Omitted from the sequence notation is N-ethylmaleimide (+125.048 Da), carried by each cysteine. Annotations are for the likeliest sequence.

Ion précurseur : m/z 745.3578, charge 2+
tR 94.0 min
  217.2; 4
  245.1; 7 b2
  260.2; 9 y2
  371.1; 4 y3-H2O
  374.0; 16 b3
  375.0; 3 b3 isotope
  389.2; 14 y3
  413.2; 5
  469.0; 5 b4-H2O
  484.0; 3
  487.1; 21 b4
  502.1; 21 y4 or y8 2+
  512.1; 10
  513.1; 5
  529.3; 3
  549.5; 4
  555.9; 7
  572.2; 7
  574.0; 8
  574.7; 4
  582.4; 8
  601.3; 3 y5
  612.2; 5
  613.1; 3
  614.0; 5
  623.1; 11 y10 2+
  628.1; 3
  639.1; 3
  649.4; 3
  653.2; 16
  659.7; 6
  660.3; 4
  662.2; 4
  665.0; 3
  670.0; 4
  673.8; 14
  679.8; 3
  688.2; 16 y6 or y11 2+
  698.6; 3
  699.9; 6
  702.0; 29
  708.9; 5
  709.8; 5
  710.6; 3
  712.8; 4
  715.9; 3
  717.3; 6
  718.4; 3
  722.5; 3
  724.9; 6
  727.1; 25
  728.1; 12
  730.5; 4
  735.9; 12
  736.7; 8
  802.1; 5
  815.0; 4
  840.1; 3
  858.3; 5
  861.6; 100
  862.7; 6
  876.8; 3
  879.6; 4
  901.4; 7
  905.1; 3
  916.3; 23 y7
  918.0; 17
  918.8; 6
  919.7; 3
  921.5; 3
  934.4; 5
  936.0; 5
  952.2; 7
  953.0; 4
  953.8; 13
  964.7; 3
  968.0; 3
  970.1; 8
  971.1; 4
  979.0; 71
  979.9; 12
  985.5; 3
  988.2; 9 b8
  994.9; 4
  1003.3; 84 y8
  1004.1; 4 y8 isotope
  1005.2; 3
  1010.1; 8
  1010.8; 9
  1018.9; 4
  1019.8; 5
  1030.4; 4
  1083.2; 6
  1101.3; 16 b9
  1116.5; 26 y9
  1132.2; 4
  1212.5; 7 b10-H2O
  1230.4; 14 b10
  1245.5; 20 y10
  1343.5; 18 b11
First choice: DEELSCSVLELK, probability 99%
Modified residues: only the fixed ones | Error: -0.5 ppm | Backbone bonds with an ion: 9 of 11 | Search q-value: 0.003

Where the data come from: enzyme=trypsin. Run on Orbitrap Fusion Lumos, fragmented with CID. Low-resolution MS/MS; allow 0.5 m/z on fragment masses.